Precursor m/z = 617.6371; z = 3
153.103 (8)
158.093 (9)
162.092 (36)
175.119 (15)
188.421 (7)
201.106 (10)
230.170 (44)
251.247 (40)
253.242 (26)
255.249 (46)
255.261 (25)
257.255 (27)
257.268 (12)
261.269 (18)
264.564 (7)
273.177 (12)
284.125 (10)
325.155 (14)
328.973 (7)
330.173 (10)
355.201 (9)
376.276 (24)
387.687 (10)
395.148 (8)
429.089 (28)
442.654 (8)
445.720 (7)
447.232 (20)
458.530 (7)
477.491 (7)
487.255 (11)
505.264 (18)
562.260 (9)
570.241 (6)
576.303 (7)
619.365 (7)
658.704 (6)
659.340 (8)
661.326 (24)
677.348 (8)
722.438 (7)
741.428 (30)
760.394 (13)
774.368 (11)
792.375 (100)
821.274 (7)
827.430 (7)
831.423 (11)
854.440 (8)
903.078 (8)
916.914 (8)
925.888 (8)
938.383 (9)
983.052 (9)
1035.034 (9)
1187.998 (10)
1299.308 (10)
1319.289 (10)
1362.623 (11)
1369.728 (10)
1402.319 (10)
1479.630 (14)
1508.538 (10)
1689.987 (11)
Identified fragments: y1 +R at 175.12, y4 +SNA at 447.23, y5 +D at 562.26, y6 +V at 661.33, y7 +V at 760.39, y8 +A at 831.42, b3 +[TMT6plex]-MGS at 505.26, b4 +A at 576.30, b5 +T at 677.35, b6 +D at 792.38, y1-NH3 at 158.09, b3-H2O at 487.26, b5-H2O at 659.34, b6-H2O at 774.37, tag ion at 230.17
Candidate: [TMT6plex]-MGSATDPMAVVDSNAR, probability 0.99
Molecular formula: C72[13C]4H128N21[15N]O27S2 | Mass error: +1.6 ppm | Matched intensity: 32% | Backbone bonds with an ion: 10 of 15 | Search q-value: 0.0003 | Stretches of unproven order: M1-S3, P7-M8, S13-A15

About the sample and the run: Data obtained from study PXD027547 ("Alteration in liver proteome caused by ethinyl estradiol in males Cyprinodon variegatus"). Taxonomy: Cyprinodon variegatus. The sample: run type: fraction series; material: liver; sex: male; TMT mix: 5 ethinyl estradiol 100 ng/L pools and 5 solvent control (DMSO) pools; time: 7 days exposure. The enzyme used for digestion was trypsin. The instrument used was LTQ Orbitrap Elite.